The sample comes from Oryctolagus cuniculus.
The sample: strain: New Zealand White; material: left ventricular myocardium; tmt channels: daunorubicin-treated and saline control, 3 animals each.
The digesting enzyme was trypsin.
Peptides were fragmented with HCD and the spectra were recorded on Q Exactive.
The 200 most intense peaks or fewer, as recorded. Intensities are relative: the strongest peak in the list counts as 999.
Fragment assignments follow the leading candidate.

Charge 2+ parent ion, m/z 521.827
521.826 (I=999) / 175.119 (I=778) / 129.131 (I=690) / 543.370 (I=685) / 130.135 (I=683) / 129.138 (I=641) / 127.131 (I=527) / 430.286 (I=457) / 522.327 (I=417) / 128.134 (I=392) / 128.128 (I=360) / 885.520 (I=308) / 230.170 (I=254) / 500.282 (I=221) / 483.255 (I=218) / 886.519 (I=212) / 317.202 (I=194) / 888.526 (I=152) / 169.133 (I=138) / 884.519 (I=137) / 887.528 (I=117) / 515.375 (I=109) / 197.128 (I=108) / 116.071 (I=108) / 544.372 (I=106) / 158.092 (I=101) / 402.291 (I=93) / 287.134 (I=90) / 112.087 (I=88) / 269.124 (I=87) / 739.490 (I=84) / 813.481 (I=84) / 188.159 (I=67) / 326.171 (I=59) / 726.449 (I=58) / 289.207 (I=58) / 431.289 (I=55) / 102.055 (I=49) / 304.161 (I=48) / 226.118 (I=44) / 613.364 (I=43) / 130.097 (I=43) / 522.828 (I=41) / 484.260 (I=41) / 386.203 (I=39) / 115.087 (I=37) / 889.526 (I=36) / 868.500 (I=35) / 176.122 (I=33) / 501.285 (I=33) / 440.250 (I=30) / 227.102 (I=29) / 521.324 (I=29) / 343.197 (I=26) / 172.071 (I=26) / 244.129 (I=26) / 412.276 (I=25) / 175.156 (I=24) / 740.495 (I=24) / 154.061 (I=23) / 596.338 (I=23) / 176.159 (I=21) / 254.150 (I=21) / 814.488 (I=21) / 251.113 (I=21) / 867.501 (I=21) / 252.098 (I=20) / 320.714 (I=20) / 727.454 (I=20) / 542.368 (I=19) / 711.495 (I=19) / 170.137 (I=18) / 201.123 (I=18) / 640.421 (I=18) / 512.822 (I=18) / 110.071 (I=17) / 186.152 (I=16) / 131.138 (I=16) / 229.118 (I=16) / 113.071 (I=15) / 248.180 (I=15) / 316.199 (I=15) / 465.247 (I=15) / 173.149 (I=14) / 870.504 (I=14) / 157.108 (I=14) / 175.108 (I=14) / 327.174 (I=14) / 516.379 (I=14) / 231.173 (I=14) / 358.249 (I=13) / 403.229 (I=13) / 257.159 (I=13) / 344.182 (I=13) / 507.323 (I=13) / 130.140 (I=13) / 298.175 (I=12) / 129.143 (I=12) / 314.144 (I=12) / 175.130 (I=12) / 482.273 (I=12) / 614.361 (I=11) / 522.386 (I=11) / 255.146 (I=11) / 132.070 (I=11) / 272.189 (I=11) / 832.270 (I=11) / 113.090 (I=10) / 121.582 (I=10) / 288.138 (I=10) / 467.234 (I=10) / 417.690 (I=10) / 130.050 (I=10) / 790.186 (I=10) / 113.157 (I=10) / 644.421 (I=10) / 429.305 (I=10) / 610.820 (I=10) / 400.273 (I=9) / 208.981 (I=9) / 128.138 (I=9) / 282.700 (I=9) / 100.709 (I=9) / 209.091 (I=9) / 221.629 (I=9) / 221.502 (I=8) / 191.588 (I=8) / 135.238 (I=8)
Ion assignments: imm(E) = 102.055 | imm(R-NH3) = 112.087 | imm(R-NH3) M+1 = 113.090 | reporter = 127.131 | reporter = 128.128 | reporter = 128.134 | reporter = 128.138 | reporter = 129.131 | reporter = 129.138 | reporter = 129.143 | reporter = 130.135 | reporter = 130.140 | reporter = 131.138 | y1-H2O = 157.108 | y1-NH3 = 158.092 | internal PV-CO = 169.133 | internal PV-CO M+1 = 170.137 | y1 = 175.119 | y1 M+1 = 176.122 | internal PV = 197.128 | internal VE-CO = 201.123 | internal VE = 229.118 | intact tag = 230.170 | intact tag M+1 = 231.173 | y2-NH3 = 287.134 | y2-NH3 M+1 = 288.138 | a1 = 289.207 | y2 = 304.161 | b1 = 317.202 | internal PVE = 326.171 | internal PVE M+1 = 327.174 | y3-NH3 = 386.203 | a2 = 402.291 | y3 = 403.229 | b2-H2O = 412.276 | b2 = 430.286 | b2 M+1 = 431.289 | y4-H2O = 482.273 | y4-NH3 = 483.255 | y4-NH3 M+1 = 484.260 | y4 = 500.282 | y4 M+1 = 501.285 | precursor-H2O^2 = 512.822 | a3 = 515.375 | a3 M+1 = 516.379 | precursor^2 = 521.826 | precursor^2 M+1 = 522.327 | precursor^2 M+2 = 522.828 | b3 = 543.370 | b3 M+1 = 544.372 | y5-NH3 = 596.338 | y5 = 613.364 | b4 = 640.421 | a5 = 711.495 | y6 = 726.449 | y6 M+1 = 727.454 | b5 = 739.490 | b5 M+1 = 740.495
Possible identities:
- (tmt)-SLIPVER (very likely, 95%)
Modified residues: a TMT 6/10/11-plex tag on the N-terminus
Backbone bonds with an ion: 6 of 6
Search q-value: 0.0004
Neutral mass: 1041.639 Da
Stretches of unproven order: none